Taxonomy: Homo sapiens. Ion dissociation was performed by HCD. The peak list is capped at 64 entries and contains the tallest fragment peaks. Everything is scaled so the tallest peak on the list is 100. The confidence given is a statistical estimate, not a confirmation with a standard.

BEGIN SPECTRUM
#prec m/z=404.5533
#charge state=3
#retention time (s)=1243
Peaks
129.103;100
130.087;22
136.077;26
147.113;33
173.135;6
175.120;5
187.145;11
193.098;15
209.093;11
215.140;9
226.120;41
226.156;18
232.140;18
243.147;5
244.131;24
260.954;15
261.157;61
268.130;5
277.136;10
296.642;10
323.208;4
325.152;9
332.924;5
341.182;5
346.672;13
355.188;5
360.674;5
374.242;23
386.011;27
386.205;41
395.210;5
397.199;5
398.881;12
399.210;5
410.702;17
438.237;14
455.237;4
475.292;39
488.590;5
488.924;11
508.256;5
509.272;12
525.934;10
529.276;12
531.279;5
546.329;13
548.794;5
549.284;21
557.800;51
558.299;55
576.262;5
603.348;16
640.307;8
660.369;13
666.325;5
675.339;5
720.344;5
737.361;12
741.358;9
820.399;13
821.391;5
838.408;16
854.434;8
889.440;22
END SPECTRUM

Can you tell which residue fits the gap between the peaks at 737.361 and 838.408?
Observed difference: 101.047. Matching residue: threonine (T). Residue mass: 101.048.

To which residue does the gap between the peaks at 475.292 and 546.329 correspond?
The step is 71.037; alanine (A) has residue mass 71.037 and matches it.

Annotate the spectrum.
y_1 (147.113), y_2 (261.157), y_3 (374.242), y_4 (475.292), y_5 (546.329), y_6 (603.348), y_7 (660.369), y_9 (889.440), y_10(2+) (509.272), y_11(2+) (557.800), b_3 (323.208), b_4 (438.237), b_7 (666.325), b_8 (737.361), b_9 (838.408), y_1-H2O (129.103), y_1-NH3 (130.087), y_2-H2O (243.147), y_2-NH3 (244.131), y_11-H2O(2+) (548.794), y_11-NH3(2+) (549.284), b_5-NH3(2+) (268.130), b_6-NH3(2+) (296.642), b_7-NH3(2+) (325.152), b_8-NH3(2+) (360.674), b_9-H2O (820.399), b_9-H2O(2+) (410.702), p-NH3(3+) (398.881), internal TI-CO (187.145), internal TI (215.140), internal PK (226.156), internal PKD (341.182), y_11(2+) isotope (558.299)

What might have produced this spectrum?
PPKDNGGATINK - confident, 99%